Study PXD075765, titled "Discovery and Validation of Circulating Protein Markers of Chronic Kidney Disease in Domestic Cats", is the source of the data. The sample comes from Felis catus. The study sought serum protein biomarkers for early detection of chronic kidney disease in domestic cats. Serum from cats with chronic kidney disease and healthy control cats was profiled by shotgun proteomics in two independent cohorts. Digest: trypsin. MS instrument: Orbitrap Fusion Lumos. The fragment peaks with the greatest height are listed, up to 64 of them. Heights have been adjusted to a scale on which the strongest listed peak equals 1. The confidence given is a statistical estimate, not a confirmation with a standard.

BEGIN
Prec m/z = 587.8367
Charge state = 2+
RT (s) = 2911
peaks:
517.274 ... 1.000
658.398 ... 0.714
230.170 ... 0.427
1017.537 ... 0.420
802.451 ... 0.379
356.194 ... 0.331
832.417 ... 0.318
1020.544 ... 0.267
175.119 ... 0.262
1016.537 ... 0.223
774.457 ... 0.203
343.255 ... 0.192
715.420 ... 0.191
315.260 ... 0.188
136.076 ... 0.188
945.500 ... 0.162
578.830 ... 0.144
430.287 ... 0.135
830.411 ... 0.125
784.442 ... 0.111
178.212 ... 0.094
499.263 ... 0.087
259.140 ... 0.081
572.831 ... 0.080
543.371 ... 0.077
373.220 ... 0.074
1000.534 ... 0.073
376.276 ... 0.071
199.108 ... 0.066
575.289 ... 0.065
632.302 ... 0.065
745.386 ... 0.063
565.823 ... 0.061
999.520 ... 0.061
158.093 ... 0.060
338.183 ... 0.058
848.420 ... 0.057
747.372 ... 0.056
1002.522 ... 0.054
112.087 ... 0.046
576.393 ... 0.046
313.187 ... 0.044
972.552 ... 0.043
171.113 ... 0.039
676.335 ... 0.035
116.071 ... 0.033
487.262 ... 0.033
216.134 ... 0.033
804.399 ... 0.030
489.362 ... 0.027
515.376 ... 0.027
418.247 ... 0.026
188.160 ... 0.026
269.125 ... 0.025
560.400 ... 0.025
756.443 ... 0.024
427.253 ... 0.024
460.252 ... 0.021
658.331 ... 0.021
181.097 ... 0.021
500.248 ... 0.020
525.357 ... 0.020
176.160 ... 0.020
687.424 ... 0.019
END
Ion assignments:
y1 +R	175.12
y3 +PT	373.22
y4 +S	460.25
y5 +G	517.27
y5^2	259.14
y6 +D	632.30
y7 +L	745.39
y8 +S	832.42
b1 +[TMT6plex]-L	343.26
b2 +S	430.29
b3 +L	543.37
b4 +D	658.40
b5 +G	715.42
b6 +S	802.45
y1-17	158.09
y3-17	356.19
y5-18	499.26
y5-17	500.25
b3-18	525.36
b6-18	784.44
a1	315.26
a3	515.38
a5	687.42
a6	774.46
precursor-18^2	578.83
int. PT-28	171.11
int. PT-18	181.10
int. PT	199.11
R-17 immonium	112.09
whole tag	230.17
Likeliest peptide: [TMT6plex]-LSLDGSPTR - 99%
Formula: C47[13C]4H88N13[15N]O17; Bond coverage: 7 of 8; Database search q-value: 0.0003; Protein match: Kallikrein B1 (KLKB1, A0ABI7X684); Residues: 365-373; Taxon: Felis catus; Observed mass: 1173.659 Da; Order not fixed by the main ion series: P7-T8